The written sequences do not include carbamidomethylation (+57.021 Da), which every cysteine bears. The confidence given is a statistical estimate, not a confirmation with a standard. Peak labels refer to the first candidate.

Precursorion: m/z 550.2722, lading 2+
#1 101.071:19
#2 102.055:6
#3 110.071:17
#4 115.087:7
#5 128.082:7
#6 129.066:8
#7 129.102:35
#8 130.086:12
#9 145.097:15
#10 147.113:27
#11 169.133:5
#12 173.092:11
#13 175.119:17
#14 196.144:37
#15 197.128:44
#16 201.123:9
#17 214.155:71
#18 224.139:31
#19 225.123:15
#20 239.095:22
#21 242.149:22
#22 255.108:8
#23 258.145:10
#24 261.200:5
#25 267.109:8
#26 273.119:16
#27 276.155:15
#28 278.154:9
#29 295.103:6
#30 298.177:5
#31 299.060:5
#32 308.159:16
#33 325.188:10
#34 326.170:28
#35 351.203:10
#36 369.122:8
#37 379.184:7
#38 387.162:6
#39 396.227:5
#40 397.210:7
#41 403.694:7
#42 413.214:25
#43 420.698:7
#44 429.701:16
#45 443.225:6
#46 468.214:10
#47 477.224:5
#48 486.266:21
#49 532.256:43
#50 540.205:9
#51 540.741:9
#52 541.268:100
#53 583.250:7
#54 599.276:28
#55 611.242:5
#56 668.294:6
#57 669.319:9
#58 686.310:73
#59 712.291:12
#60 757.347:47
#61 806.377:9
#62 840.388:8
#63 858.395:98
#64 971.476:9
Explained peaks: 101.071 -> a1+, 102.055 -> E immonium, 110.071 -> H immonium, 129.102 -> y1-H2O+, 130.086 -> y1-NH3+, 145.097 -> internal TA-CO, 147.113 -> y1+, 173.092 -> internal TA, 214.155 -> a2+, 224.139 -> b2-H2O+, 225.123 -> b2-NH3+, 242.149 -> b2+, 258.145 -> y2-H2O+, 267.109 -> internal EH, 276.155 -> y2+, 325.188 -> b3-H2O+, 326.170 -> b3-NH3+, 396.227 -> b4-H2O+, 397.210 -> b4-NH3+, 403.694 -> b8-H2O++, 413.214 -> y3+, 420.698 -> y8-H2O++, 429.701 -> y8++, 468.214 -> b9-H2O++, 477.224 -> b9++, 541.268 -> precursor-H2O++, 599.276 -> y5+, 668.294 -> y6-H2O+, 669.319 -> b7-H2O+, 686.310 -> y6+, 757.347 -> y7+, 806.377 -> b8-H2O+, 840.388 -> y8-H2O+, 858.395 -> y8+, 971.476 -> y9+
Top candidate: QLTASGEHEK (near certain)
Calculated monoisotopic mass: 1098.5306 Da
Error: -0.6 ppm
Cleavages seen: 8 of 9
Species: Marchantia polymorpha
Measured neutral mass: 1098.530 Da
Order not fixed by the main ion series: G6-E7

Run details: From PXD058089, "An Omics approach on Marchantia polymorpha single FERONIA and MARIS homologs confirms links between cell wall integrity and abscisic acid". Origin (species): Marchantia polymorpha. Digestion enzyme: trypsin. MS/MS on Q Exactive Plus, fragmentation by HCD.